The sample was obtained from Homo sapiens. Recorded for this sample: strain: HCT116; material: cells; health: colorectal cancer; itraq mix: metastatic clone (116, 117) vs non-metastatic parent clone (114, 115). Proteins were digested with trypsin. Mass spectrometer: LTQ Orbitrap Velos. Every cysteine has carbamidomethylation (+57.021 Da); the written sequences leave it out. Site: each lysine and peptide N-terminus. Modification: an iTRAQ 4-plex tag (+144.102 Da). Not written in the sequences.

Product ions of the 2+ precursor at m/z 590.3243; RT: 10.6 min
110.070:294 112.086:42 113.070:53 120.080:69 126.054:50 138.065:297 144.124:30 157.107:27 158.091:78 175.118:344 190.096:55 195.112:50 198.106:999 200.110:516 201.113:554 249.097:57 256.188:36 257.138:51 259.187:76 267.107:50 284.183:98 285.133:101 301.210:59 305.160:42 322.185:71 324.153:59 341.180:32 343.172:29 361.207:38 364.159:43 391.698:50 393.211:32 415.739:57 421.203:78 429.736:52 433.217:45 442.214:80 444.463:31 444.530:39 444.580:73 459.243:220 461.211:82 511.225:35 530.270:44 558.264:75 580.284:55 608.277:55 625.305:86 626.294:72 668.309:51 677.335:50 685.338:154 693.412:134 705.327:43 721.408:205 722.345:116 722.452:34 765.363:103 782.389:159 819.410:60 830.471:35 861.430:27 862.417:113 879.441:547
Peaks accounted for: 175.118: y1, 322.185: y2, 459.243: y3, 685.338: y5, 343.172: y5²⁺, 782.389: y6, 391.698: y6²⁺, 879.441: y7, 301.210: b1, 721.408: b5, 361.207: b5²⁺, 429.736: b6²⁺, 157.107: y1-H2O, 158.091: y1-NH3, 305.160: y2-NH3, 442.214: y3-NH3, 668.309: y5-NH3, 765.363: y6-NH3, 861.430: y7-H2O, 862.417: y7-NH3, 693.412: a5, 324.153: int(PPE), 364.159: int(PEH), 421.203: int(PPPE), 461.211: int(PPEH), 511.225: int(PEHF), 558.264: int(PPPEH), 608.277: int(PPEHF), 705.327: int(PPPEHF), 110.070: immonium H, 112.086: immonium R-NH3, 120.080: immonium F
What it could be:
  RPPPEHFR (very high, 99%)
Precursor error: -7.6 ppm | Backbone bonds with an ion: 6 of 7 | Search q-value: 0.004 | Protein: RNA-binding protein 12B (RBM12B, Q8IXT5) | Observed mass: 1178.634 Da